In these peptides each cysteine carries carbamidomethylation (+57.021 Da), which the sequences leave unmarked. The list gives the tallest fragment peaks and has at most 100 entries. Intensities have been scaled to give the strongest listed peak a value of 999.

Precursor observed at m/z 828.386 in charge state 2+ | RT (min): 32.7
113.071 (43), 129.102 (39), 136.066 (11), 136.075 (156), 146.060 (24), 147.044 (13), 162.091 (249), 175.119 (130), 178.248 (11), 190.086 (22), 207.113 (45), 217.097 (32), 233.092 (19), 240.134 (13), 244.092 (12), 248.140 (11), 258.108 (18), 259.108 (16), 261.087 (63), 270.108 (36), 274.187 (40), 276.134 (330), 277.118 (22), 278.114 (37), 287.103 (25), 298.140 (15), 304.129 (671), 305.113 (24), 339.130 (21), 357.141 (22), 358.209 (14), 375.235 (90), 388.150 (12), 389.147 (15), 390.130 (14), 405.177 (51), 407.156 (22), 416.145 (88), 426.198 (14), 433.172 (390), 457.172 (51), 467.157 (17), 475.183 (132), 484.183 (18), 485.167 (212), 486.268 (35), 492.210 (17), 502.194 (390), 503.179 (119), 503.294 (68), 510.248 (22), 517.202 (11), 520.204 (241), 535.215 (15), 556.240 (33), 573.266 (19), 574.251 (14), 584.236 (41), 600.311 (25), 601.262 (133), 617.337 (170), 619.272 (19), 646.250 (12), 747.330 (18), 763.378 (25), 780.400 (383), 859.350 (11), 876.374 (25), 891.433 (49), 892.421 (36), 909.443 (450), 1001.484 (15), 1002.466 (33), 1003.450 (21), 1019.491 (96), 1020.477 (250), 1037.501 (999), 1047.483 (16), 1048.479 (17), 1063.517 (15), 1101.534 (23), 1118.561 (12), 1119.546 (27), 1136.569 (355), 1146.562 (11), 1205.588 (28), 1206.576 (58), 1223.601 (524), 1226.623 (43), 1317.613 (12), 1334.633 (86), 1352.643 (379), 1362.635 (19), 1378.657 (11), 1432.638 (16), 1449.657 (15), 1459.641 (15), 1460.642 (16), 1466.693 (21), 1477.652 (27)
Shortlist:
1. (+26.02)-YNESVQEYNQTVR, probability 0.90
Modified residues: an acetaldehyde adduct on the N-terminus
Matched intensity: 84%
Bonds covered: 12 of 12
Measured neutral mass: 1654.757 Da
Order not shown by the fragments: none
Fragment assignments: 175.12 [y1 +R] | 274.19 [y2 +V] | 375.24 [y3 +T] | 503.29 [y4 +Q] | 617.34 [y5 +N] | 780.40 [y6 +Y] | 909.44 [y7 +E] | 1037.50 [y8 +Q] | 1136.57 [y9 +V] | 1223.60 [y10 +S] | 1352.64 [y11 +E] | 1466.69 [y12 +N] | 190.09 [b1 +(+26.02)-Y] | 304.13 [b2 +N] | 433.17 [b3 +E] | 520.20 [b4 +S] | 619.27 [b5 +V] | 747.33 [b6 +Q] | 876.37 [b7 +E] | 358.21 [y3-17] | 486.27 [y4-17] | 600.31 [y5-17] | 763.38 [y6-17] | 891.43 [y7-18] | 892.42 [y7-17] | 1019.49 [y8-18] | 1020.48 [y8-17] | 510.25 [y8-18^2] | 1118.56 [y9-18] | 1119.55 [y9-17] | 1205.59 [y10-18] | 1206.58 [y10-17] | 1334.63 [y11-18] | 1449.66 [y12-17] | 287.10 [b2-17] | 416.15 [b3-17] | 502.19 [b4-18] | 503.18 [b4-17] | 601.26 [b5-18] | 859.35 [b7-17] | 162.09 [a1] | 276.13 [a2] | 405.18 [a3] | 492.21 [a4] | 244.09 [internal NE] | 258.11 [internal QE] | 278.11 [internal YN] | 389.15 [internal EYN-18] | 407.16 [internal EYN] | 535.22 [internal QEYN] | 136.08 [imm(Y)]

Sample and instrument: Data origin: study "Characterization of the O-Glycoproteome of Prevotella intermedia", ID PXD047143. This sample is of Prevotella intermedia ATCC 25611 = DSM 20706 origin. Sample details: strain: ATCC 25611. Proteins were cut into peptides with trypsin. Instrument | Orbitrap Fusion Lumos.